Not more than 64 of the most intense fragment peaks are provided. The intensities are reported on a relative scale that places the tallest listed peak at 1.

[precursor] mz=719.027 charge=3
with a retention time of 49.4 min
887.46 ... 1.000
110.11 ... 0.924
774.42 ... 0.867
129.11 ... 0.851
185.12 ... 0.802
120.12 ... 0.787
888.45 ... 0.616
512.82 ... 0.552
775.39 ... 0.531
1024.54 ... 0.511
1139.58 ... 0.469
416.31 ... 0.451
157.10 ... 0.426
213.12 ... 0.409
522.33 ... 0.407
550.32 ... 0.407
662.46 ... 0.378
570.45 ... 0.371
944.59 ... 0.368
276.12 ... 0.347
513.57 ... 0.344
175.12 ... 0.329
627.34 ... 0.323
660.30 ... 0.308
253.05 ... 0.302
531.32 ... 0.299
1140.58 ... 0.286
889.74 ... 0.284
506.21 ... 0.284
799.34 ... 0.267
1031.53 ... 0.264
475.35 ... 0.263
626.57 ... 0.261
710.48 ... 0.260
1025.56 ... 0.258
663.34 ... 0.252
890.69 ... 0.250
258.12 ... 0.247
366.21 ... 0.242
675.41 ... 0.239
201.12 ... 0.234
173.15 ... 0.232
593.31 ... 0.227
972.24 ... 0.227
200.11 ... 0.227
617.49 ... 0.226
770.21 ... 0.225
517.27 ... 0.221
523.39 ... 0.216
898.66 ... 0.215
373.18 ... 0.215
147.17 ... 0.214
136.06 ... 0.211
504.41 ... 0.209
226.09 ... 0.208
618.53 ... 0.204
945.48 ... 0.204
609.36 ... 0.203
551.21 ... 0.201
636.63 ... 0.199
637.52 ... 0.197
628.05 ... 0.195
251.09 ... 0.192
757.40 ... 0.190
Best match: DPFQESGLHLSPTAAEAKEK
Reliability: firm
Alternatives: none close
Theoretical neutral mass: 2154.0593 Da; Share of listed intensity explained: 33%; Backbone bonds with an ion: 10 of 19; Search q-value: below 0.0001; Taxon: Mus musculus; Measured neutral mass: 2154.059 Da; Residues the ladder does not order: D1-P2, Q4-E5, S6-H9, P12-A14, A15-E16, A17-K18
What each peak is:
110.11  immonium H
129.11  y1-H2O
185.12  a2
120.12  immonium F
213.12  b2
944.59  y9
276.12  y2
627.34  b18^3
506.21  b9^2
1031.53  y10
475.35  y4
258.12  y2-H2O
675.41  y6
972.24  y18^2
770.21  y15^2
898.66  y17^2
147.17  y1
945.48  y9 iso1

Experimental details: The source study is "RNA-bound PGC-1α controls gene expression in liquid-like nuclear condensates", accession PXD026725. organism=Mus musculus. The digesting enzyme was trypsin. The fragment scans are low resolution (about ±0.5 m/z).